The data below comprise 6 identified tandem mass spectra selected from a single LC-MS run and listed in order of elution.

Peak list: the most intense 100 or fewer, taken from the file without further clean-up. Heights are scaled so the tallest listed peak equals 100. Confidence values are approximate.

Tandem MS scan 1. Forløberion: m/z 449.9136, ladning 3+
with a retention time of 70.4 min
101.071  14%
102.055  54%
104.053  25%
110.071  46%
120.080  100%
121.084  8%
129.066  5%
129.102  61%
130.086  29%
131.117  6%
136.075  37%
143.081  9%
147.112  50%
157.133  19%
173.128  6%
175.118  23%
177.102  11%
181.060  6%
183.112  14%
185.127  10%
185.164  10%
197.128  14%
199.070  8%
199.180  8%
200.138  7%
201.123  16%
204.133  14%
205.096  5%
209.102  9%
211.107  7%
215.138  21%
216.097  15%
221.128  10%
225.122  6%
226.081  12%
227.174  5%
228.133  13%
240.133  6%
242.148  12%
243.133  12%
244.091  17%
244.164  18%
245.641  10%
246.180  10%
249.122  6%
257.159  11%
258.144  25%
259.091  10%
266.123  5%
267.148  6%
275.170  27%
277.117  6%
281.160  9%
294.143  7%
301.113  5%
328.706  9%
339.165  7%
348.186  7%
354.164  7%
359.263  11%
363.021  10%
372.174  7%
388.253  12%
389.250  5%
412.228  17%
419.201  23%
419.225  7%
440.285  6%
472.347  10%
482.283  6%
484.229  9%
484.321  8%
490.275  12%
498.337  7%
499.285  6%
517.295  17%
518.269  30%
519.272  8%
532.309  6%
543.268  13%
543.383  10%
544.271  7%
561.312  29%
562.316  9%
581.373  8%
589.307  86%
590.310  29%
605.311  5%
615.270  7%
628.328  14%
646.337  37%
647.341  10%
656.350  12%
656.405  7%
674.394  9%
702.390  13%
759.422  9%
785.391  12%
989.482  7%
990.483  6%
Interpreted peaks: imm F (120.080), b5 (589.307), y1-H2O (129.102), imm E (102.055), y1 (147.112), y5 (646.337), b4 (518.269), a5 (561.312), y1-NH3 (130.086), b5 isotope (590.310), y2 (275.170), y2-NH3 (258.144), b3 (419.201), y4 (517.295), imm Q (101.071), y5-H2O (628.328), b6 (702.390), a4 (490.275), y3 (388.253), y2-H2O (257.159), y5 isotope (647.341), a6 (674.394), y6 (759.422), a5 isotope (562.316), b4 isotope (519.272), imm F isotope (121.084), int(IEE) (372.174), int(IEE-H2O) (354.164), y4-H2O (499.285)
Top hit: FRDVAIEELQK (firm)
Modified residues: none
Calculated monoisotopic mass: 1346.7194 Da
Neutral mass: 1346.719 Da
Further peaks fit a co-eluting peptide: INEGFELMHAGK [z=3] - y2 (204.133), b2 (228.133), y4 (412.228), y5 (543.268), y6 (656.350), y7 (785.391), y9 (989.482)

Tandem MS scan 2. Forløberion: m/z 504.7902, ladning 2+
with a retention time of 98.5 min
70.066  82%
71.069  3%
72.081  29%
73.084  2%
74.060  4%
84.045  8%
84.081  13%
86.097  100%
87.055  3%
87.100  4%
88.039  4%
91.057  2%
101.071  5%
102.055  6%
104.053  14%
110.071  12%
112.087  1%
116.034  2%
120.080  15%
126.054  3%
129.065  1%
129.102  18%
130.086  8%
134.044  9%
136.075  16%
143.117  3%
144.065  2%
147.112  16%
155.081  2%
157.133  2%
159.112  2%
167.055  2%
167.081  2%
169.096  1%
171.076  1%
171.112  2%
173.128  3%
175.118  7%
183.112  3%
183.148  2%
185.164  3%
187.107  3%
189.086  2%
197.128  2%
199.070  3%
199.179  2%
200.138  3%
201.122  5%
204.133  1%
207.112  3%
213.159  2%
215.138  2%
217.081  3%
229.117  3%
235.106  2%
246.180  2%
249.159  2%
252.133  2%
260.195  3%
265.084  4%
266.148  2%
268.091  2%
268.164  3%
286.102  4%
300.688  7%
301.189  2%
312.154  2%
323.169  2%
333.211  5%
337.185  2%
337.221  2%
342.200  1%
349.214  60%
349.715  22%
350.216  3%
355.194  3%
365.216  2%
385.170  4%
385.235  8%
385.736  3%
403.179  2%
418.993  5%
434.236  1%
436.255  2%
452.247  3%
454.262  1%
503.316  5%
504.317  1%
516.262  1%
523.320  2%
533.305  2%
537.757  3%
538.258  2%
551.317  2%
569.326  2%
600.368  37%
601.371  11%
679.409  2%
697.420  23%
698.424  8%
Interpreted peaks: imm L/I (86.097), imm P (70.066), y7++ (349.214), y6 (600.368), imm V (72.081), y7 (697.420), y7++ isotope (349.715), y1-H2O (129.102), y1 (147.112), imm K-NH3 (84.081), y6 isotope (601.371), y1-NH3 (130.086), a1 (84.045), y7 isotope (698.424), y6++ (300.688), imm Q (101.071), int(SL) (201.122), y3 (333.211), imm L/I isotope (87.100), int(SL-CO) (173.128), int(GL-CO) (143.117), imm P isotope (71.069), b2 (199.070), int(SL-H2O) (183.112), int(PGL) (268.164), int(PGLS) (355.194), y7++ 2nd isotope (350.216), int(PPGLS) (452.247), int(SV) (187.107), int(SV-CO) (159.112), int(PG) (155.081), int(PPGLSV) (551.317), int(LPPG) (365.216), int(GL) (171.112), int(PPG) (252.133), y7-H2O (679.409), y2 (246.180), y6++ isotope (301.189), b3 (312.154), imm V isotope (73.084), int(SV-H2O) (169.096), a2 (171.076), int(PGLSV) (454.262)
Top hit: [Gln->pyro-Glu]-QSLPPGLSVK (firm)
Modified residues: cyclisation to pyroglutamate on the N-terminus
Calculated monoisotopic mass: 1007.5651 Da
Neutral mass: 1007.566 Da

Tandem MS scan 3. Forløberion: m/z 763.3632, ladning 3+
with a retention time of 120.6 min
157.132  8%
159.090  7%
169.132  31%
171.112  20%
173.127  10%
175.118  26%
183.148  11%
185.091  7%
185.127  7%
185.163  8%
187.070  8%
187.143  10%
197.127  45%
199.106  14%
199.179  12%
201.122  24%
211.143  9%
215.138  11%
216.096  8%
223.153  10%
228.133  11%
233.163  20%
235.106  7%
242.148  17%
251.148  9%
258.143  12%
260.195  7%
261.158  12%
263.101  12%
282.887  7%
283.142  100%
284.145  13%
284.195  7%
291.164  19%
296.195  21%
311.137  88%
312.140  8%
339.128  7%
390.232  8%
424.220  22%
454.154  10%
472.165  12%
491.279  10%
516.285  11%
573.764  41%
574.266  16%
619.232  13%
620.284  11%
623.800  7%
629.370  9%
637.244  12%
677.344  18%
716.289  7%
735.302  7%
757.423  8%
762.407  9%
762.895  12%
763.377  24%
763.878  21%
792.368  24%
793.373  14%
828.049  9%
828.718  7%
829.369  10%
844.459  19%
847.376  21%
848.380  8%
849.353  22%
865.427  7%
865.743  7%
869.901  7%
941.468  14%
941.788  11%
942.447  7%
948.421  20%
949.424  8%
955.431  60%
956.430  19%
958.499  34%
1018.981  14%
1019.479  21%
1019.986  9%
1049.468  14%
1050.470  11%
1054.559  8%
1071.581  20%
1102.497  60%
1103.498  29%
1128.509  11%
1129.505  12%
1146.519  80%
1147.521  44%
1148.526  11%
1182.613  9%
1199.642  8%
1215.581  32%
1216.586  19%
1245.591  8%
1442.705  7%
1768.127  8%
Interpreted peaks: y10 (1146.519), y10 isotope (1147.521), y10++ (573.764), y7 (849.353), int(PVV) (296.195), b8 (847.376), y8 (948.421), y10++ isotope (574.266), y9 (1049.468), b6-H2O (619.232), b6 (637.244), b5-H2O (472.165), y10-H2O isotope (1129.505), y2-H2O (258.143), y9 isotope (1050.470), y5 (620.284), y10-H2O (1128.509), y10 2nd isotope (1148.526), b8-H2O (829.369), y8 isotope (949.424), b8 isotope (848.380), y11 (1245.591), b7-H2O (716.289)
Top hit: ESGTDFPIPVVPTVNDNETEK (good)
Modified residues: none
Calculated monoisotopic mass: 2287.0856 Da
Neutral mass: 2287.068 Da
Further peaks fit a co-eluting peptide: FDIQANSTTLQLNSQLNNIR [z=3] - y1 (175.118), b2 (263.101), y4 (516.285), y5 (629.370), y6 (757.423), y7 (844.459), y8 (958.499), y9 (1071.581), y10 (1199.642)

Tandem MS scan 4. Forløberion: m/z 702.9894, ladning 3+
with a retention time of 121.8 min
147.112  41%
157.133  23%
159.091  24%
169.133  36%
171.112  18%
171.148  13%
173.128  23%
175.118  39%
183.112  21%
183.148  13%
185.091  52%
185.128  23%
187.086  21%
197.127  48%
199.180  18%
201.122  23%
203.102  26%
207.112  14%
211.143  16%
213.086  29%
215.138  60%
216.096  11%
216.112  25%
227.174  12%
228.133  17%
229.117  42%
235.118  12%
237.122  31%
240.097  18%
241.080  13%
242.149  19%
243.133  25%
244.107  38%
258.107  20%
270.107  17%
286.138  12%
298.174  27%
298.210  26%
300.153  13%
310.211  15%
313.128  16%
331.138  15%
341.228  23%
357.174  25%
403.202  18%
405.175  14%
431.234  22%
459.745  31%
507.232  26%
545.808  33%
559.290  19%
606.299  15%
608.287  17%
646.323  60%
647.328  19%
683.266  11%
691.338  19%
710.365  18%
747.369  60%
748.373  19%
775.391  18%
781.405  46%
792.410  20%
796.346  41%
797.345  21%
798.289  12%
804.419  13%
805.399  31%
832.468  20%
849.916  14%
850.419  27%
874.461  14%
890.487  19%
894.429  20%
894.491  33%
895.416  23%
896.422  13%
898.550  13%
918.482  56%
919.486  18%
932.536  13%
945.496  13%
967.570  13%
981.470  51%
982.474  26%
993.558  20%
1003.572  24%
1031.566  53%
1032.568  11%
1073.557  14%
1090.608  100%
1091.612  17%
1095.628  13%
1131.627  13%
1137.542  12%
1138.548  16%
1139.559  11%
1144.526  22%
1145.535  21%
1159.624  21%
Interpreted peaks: y5 (646.323), y6 (747.369), y8 (981.470), y1 (175.118), b2 (244.107), y8 isotope (982.474), a2 (216.112), imm W (159.091), y3 (431.234), y9 (1144.526), y9 isotope (1145.535), y7 (894.429), y6 isotope (748.373), y5 isotope (647.328), y4 (559.290), b3-H2O (313.128), b3 (331.138)
Top hit: GWSLSPDGYYSFTSQQQR (firm)
Modified residues: none
Calculated monoisotopic mass: 2105.9443 Da
Neutral mass: 2105.946 Da

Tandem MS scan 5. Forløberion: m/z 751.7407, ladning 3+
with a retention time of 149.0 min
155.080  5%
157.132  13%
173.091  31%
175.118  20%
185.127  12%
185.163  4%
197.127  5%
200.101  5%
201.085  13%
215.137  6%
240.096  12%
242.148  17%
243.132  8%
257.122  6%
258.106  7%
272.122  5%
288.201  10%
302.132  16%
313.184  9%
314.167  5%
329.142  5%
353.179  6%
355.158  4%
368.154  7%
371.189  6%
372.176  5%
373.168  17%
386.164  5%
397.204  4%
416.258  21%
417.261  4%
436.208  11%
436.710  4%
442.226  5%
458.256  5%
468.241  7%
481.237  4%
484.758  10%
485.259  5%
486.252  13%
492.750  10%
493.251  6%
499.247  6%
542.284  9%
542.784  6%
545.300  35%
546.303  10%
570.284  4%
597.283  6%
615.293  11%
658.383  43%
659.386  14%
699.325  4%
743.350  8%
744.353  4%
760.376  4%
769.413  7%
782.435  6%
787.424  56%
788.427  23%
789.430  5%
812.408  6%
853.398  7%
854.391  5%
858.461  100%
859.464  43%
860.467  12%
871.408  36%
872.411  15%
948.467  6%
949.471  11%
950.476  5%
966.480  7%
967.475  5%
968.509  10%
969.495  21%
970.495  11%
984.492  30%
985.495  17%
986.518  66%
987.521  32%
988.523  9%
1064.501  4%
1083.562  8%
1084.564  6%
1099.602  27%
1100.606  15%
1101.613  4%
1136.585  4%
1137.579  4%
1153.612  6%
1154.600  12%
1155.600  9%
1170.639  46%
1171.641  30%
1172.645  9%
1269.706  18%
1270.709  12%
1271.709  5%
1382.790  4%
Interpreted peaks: y7 (858.461), y8 (986.518), y6 (787.424), y10 (1170.639), y7 isotope (859.464), y5 (658.383), b8 (871.408), y4 (545.300), y8 isotope (987.521), b2 (173.091), y10 isotope (1171.641), b9 (984.492), y9 (1099.602), y6 isotope (788.427), y8-NH3 (969.495), y3 (416.258), y1 (175.118), y11 (1269.706), int(QL) (242.148), b4 (373.168), b9 isotope (985.495), b3 (302.132), y9 isotope (1100.606), b8 isotope (872.411), y5 isotope (659.386), b5 (486.252), int(AL-CO) (157.132), int(AE) (201.085), int(EQ-H2O) (240.096), b11 (1154.600), y11 isotope (1270.709), y7 2nd isotope (860.467), int(AL) (185.127), b6 (615.293), y8-NH3 isotope (970.495), y8-H2O (968.509), y4 isotope (546.303), y2 (288.201), y8-H2O++ (484.758), int(ALQ) (313.184), y10 2nd isotope (1172.645), y8 2nd isotope (988.523), b11 isotope (1155.600), b7 (743.350), int(LE) (243.132), b10 (1083.562), b9-H2O (966.480), int(EQQ-H2O) (368.154), int(EQ) (258.106), y6-H2O (769.413), b5-H2O (468.241), b8-H2O (853.398), int(QQ) (257.122), int(LEQQ) (499.247), y10-NH3 (1153.612), int(LEQ) (371.189), int(LEQ-H2O) (353.179), int(LE-CO) (215.137), b6-H2O (597.283), b10 isotope (1084.564), b9-H2O isotope (967.475), int(ALEQ) (442.226), y8-H2O++ isotope (485.259), b2-H2O (155.080), int(AEA) (272.122), a5 (458.256), y6 2nd isotope (789.430), int(EQQ) (386.164), int(QA) (200.101), y11 2nd isotope (1271.709), int(EAL) (314.167), int(QAE) (329.142), int(EIE) (372.176), y9 2nd isotope (1101.613), y3 isotope (417.261), b7 isotope (744.353), b11-H2O (1136.585), y12 (1382.790), b4-H2O (355.158), b11-H2O isotope (1137.579)
Top hit: TAEALEQQLVALQAEIEQLR (firm)
Modified residues: none
Calculated monoisotopic mass: 2252.2012 Da
Neutral mass: 2252.200 Da

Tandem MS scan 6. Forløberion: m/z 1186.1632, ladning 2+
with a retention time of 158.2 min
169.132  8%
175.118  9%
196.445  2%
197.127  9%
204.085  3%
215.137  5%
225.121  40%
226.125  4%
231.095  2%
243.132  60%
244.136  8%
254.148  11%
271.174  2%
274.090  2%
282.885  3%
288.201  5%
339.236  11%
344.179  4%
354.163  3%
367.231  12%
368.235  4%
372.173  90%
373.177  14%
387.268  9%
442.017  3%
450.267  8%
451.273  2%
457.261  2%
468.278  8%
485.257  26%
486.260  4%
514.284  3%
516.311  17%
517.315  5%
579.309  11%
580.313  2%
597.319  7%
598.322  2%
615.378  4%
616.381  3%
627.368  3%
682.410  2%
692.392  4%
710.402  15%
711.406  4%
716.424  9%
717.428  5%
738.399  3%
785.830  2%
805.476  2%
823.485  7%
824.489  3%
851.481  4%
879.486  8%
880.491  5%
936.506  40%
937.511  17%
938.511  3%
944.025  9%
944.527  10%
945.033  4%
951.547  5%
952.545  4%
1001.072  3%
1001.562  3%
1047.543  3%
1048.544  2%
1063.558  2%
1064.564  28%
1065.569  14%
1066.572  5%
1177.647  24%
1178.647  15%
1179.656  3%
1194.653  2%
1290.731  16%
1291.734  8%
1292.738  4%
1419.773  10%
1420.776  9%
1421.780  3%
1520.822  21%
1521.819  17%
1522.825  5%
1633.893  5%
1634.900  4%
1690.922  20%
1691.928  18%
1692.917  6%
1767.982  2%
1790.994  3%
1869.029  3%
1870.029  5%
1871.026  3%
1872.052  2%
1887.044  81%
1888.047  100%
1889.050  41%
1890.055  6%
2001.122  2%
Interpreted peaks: y17 isotope (1888.047), b3 (372.173), y17 (1887.044), b2 (243.132), y17 2nd isotope (1889.050), b2-H2O (225.121), y8 (936.506), y9 (1064.564), b4 (485.257), y10 (1177.647), y13 (1520.822), y15 (1690.922), y15 isotope (1691.928), y8 isotope (937.511), y4 (516.311), y13 isotope (1521.819), y11 (1290.731), y10 isotope (1178.647), a7 (710.402), y9 isotope (1065.569), b3 isotope (373.177), int(IPVG) (367.231), int(PVG) (254.148), y17++ isotope (944.527), y12 (1419.773), y6 (716.424), y1 (175.118), y17++ (944.025), y3 (387.268), y12 isotope (1420.776), int(PV) (197.127), y11 isotope (1291.734), int(PVGLT) (468.278), int(PV-CO) (169.132), b2 isotope (244.136), y7 (879.486), int(PVGLTE) (597.319), a8 (823.485), y17 3rd isotope (1890.055), y2 (288.201), y6 isotope (717.428), a2 (215.137), y14 (1633.893), y9 2nd isotope (1066.572), y7 isotope (880.491), y17-NH3 (1870.029), y4 isotope (517.315), y13 2nd isotope (1522.825), b4 isotope (486.260), y14 isotope (1634.900), a7 isotope (711.406), y5 (615.378), a3 (344.179), y11 2nd isotope (1292.738), y17++ 2nd isotope (945.033), b2-H2O isotope (226.125), b8 (851.481), int(IPVG) isotope (368.235), y17-H2O (1869.029), y10 2nd isotope (1179.656), y9-NH3 (1047.543), y17-NH3 isotope (1871.026), a8 isotope (824.489), y8 2nd isotope (938.511), y12 2nd isotope (1421.780), b3-H2O (354.163), b7 (738.399), y5 isotope (616.381), b10-H2O (1063.558), int(TE) (231.095), y2-NH3 (271.174), a4 (457.261), int(PVGLTE) isotope (598.322), b11 (1194.653), y9-NH3 isotope (1048.544)
Top hit: [Acetyl]-SIEIPVGLTELLQGYTVEVLR (firm)
Modified residues: acetylation on the N-terminus
Calculated monoisotopic mass: 2370.3046 Da
Neutral mass: 2370.312 Da

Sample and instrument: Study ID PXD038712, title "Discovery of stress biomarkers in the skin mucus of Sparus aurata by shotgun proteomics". The biological source of the sample is Sparus aurata. Experimental condition: material: skin mucus; treatment: hypoxia. For digestion, trypsin was used. The spectra were recorded on Q Exactive.